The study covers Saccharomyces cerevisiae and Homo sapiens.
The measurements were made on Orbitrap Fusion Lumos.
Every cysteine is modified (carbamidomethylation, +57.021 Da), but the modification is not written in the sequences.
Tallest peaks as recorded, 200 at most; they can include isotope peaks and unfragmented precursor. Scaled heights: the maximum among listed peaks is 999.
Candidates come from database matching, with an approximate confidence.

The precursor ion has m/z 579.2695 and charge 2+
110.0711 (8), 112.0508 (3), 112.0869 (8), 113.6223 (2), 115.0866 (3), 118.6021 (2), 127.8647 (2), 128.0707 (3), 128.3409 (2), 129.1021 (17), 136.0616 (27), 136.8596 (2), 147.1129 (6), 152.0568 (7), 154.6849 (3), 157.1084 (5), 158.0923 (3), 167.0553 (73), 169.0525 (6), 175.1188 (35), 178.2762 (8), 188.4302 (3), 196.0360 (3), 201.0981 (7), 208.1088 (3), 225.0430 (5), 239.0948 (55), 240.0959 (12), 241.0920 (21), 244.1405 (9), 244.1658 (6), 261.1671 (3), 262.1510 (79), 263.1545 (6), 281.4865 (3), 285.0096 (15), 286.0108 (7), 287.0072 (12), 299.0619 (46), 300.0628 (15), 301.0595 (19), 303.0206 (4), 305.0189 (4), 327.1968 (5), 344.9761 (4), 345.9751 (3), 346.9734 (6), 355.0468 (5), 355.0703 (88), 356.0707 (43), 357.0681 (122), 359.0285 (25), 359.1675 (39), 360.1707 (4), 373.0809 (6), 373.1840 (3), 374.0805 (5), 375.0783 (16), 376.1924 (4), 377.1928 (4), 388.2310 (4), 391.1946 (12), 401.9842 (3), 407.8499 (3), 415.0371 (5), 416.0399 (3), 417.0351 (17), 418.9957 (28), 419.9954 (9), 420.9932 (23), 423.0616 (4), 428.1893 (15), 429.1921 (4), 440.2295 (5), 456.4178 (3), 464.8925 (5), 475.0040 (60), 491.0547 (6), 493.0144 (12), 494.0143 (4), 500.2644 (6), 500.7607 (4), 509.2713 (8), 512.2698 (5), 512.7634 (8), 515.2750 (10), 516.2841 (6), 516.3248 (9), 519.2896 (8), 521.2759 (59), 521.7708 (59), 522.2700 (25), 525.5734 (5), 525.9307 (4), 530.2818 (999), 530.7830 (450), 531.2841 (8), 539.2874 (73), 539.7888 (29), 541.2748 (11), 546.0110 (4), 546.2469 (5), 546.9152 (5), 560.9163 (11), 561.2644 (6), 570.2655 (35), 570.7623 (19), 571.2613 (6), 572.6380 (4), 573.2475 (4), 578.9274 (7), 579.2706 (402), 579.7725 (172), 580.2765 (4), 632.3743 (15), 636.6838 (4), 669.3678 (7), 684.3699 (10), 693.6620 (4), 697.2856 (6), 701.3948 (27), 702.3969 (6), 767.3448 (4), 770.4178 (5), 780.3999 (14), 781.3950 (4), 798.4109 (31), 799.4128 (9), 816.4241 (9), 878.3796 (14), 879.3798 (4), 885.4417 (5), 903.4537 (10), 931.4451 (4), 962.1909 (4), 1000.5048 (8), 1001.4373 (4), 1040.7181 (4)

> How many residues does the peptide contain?
9 residues long.

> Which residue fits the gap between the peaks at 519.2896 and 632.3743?
The residue mass of leucine or isoleucine (L/I) is 113.0841, which matches the gap of 113.0847.

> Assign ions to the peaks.
| m/z | ion |
|---|---|
| 175.1188 | y1 +R |
| 262.1510 | y2 +S |
| 391.1946 | y3 +E |
| 519.2896 | y4 +K |
| 632.3743 | y5 +L |
| 1001.4373 | y8 +SDS[+79.9663] |
| 244.1405 | b2 +RS |
| 359.1675 | b3 +D |
| 767.3448 | b6 +S[+79.9663]LK |
| 157.1084 | y1-H2O |
| 158.0923 | y1-NH3 |
| 373.1840 | y3-H2O |
| 701.3948 | y6-H3PO4 |
| 816.4241 | y7-H3PO4 |
| 903.4537 | y8-H3PO4 |
| 428.1893 | b4-H3PO4 |
| 541.2748 | b5-H3PO4 |
| 669.3678 | b6-H3PO4 |
| 798.4109 | b7-H3PO4 |
| 878.3796 | b7-H2O |
| 885.4417 | b8-H3PO4 |
| 530.2818 | prec-H3PO4++ |
| 570.2655 | prec-H2O++ |
| 579.2706 | prec++ |
| 112.0869 | Imm-R-NH3 |
| 263.1545 | y2 isotope |
| 360.1707 | b3 isotope |
| 429.1921 | b4-H3PO4 isotope |
| 530.7830 | prec-H3PO4++ isotope |
| 531.2841 | prec-H3PO4++ 2nd isotope |
| 570.7623 | prec-H2O++ isotope |
| 571.2613 | prec-H2O++ 2nd isotope |
| 579.7725 | prec++ isotope |
| 580.2765 | prec++ 2nd isotope |
| 702.3969 | y6-H3PO4 isotope |
| 799.4128 | b7-H3PO4 isotope |
| 879.3798 | b7-H2O isotope |

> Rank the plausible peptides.
RSDS[+79.9663]LKESR
P(correct): 0.98

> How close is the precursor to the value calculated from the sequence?
Taking 579.2692 as the calculated m/z, the error equals +0.6 ppm.

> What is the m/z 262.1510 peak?
The signal at m/z 262.1510 is annotated y2: the last 2 residues (SR), charge 1+.